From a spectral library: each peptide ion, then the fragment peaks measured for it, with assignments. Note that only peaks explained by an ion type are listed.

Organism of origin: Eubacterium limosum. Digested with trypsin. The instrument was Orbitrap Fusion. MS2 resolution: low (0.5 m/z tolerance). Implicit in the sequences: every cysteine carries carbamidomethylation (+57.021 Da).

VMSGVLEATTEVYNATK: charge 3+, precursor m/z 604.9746
596.1 (I=999) [y5] 587.3 (I=831) [b6] 783.2 (I=765) [b15 2+ or y15-H2O 2+] 834.0 (I=506) [b16 2+] 792.0 (I=468) [y15 2+]
486.4 (I=426) [b10-H2O 2+] 695.4 (I=399) [y6] 570.3 (I=393) [b6-NH3] 597.2 (I=362) [y5 isotope] 824.4 (I=333) [y7]
550.9 (I=326) [b11-H2O 2+] 578.3 (I=323) [y5-H2O] 433.3 (I=302) [y4] 588.2 (I=246) [b6 isotope] 691.0 (I=222) [b13 2+]
463.2 (I=208) [y8 2+] 825.4 (I=198) [y7 isotope] 1118.4 (I=189) [b11] 549.4 (I=171) [y10 2+] 716.4 (I=155) [b7]
696.3 (I=152) [y6 isotope] 248.2 (I=142) [y2] 474.2 (I=132) [b5]
Match confidence: 99%

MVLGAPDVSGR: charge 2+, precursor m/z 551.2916
630.3 (I=999) [y6] 436.4 (I=683) [y9 2+] 871.4 (I=611) [y9] 472.2 (I=554) [b5] 758.3 (I=507) [y8]
872.4 (I=259) [y9 isotope] 231.1 (I=255) [b2] 631.3 (I=251) [y6 isotope] 759.4 (I=208) [y8 isotope] 701.3 (I=186) [y7]
444.2 (I=165) [a5] 344.1 (I=161) [b3] 203.1 (I=138) [a2] 473.3 (I=86) [b5 isotope] 485.7 (I=64) [y10 2+]
315.8 (I=58) [y6 2+]
Match confidence: 99%

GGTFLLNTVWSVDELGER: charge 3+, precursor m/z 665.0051
817.2 (I=999) [b15 2+] 718.4 (I=919) [y6] 546.0 (I=882) [y9 2+] 361.2 (I=850) [y3] 703.1 (I=763) [y12 2+]
629.3 (I=524) [b12-H2O 2+] 808.2 (I=460) [b15-H2O 2+] 589.4 (I=346) [b6] 719.4 (I=325) [y6 isotope] 1090.5 (I=324) [y9]
760.7 (I=307) [b14 2+] 903.6 (I=304) [b9] 759.7 (I=284) [y13 2+] 474.3 (I=257) [y4] 638.4 (I=207) [b12 2+]
645.8 (I=205) [y11 2+] 452.7 (I=202) [b9 2+ or y8 2+] 885.5 (I=199) [b9-H2O] 443.4 (I=183) [b9-H2O 2+] 845.7 (I=174) [b16 2+]
816.0 (I=170) [y14 2+] 751.6 (I=164) [b14-H2O 2+] 1089.6 (I=158) [b10] 304.2 (I=138) [y2] 603.4 (I=136) [y5]
Match confidence: 99%

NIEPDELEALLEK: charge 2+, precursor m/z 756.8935
1156.5 (I=999) [y10] 1157.5 (I=524) [y10 isotope] 1285.6 (I=509) [y11] 1286.6 (I=272) [y11 isotope] 357.1 (I=226) [b3]
643.5 (I=224) [y11 2+] 228.0 (I=80) [b2] 578.9 (I=50) [y10 2+] 702.4 (I=46) [y6] 1124.4 (I=35) [b10]
389.1 (I=33) [y3] 502.3 (I=28) [y4] 573.3 (I=26) [y5] 815.4 (I=24) [y7] 944.5 (I=21) [y8]
1011.4 (I=20) [b9] 1366.7 (I=20) [b12] 1125.5 (I=20) [b10 isotope] 339.1 (I=19) [b3-H2O] 940.3 (I=14) [b8]
Match confidence: 99%